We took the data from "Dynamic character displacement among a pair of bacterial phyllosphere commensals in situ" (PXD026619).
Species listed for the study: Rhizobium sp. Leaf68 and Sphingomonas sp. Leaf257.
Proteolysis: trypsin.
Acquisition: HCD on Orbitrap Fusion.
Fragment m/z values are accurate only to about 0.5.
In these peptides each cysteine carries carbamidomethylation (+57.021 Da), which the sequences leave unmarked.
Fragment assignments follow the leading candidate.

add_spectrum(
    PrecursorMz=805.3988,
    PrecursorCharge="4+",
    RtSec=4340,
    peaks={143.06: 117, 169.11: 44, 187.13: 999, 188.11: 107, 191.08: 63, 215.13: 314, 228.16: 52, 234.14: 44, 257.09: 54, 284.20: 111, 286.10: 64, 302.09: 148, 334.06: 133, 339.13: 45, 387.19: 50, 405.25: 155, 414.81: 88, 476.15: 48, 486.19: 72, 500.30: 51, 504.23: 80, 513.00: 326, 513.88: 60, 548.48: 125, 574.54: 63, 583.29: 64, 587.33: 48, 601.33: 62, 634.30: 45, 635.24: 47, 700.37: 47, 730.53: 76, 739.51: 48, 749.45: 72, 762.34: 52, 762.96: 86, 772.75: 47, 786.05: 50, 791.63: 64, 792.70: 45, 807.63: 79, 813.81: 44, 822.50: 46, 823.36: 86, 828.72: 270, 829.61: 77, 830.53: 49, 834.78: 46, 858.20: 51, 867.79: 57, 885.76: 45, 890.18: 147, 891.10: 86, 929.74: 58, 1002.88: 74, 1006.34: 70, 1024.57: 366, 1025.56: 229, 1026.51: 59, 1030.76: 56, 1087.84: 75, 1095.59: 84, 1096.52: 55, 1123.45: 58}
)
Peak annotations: 234.14 (y2); 634.30 (y5); 414.81 (y7^2); 1024.57 (y9); 513.00 (y9^2); 1095.59 (y10); 890.18 (y17^2); 1030.76 (y20^2); 1087.84 (y21^2); 215.13 (b2); 302.09 (b3); 284.20 (b3-18); 601.33 (b6-18); 700.37 (b7-18); 187.13 (a2); 405.25 (a4); 548.48 (y10^2 or b5); 1025.56 (y9 isotope); 1096.52 (y10 isotope)
Top hit: TLSMDAVQQANSGHPGTPM(+15.99)ALAPVGHTIWSK
Estimated confidence: 99%
PTMs: oxidation on M19
Chemical formula: C139H220N40O44S2
Share of listed intensity explained: 53%
Bonds covered: 10 of 30
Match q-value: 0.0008
Neutral mass: 3217.566 Da